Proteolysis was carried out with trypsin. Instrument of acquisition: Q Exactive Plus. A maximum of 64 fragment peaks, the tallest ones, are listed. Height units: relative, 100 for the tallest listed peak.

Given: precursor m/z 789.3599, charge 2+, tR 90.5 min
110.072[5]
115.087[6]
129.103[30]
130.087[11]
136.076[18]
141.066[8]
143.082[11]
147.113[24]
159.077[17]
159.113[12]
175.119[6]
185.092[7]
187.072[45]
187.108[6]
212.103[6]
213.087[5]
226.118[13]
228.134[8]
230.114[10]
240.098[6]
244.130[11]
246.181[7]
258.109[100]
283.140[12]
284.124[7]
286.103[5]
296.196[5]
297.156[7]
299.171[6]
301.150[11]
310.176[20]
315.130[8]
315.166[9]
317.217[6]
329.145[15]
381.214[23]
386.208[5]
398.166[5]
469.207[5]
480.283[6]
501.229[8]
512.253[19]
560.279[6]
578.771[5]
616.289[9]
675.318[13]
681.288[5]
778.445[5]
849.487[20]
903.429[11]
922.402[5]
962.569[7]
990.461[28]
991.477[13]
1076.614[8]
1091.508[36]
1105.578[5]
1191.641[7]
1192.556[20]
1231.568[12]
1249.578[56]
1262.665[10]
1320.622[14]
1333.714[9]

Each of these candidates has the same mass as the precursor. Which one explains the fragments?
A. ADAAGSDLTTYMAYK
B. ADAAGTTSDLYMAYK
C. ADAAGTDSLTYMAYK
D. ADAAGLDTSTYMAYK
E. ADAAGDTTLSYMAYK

B, which is ADAAGTTSDLYMAYK.

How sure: confident
Interpreted peaks:
147.11: y1
310.18: y2
381.21: y3
512.25: y4
675.32: y5
903.43: y7
990.46: y8
1091.51: y9
1192.56: y10
1249.58: y11
1320.62: y12
187.07: b2
258.11: b3
329.15: b4
129.10: y1-H2O
130.09: y1-NH3
1231.57: y11-H2O
616.29: y11-H2O(2+)
240.10: b3-H2O
469.21: b6-H2O
159.08: a2
230.11: a3
301.15: a4
115.09: internal-AA-CO
143.08: internal-AA
315.13: internal-DAAG
136.08: imm Y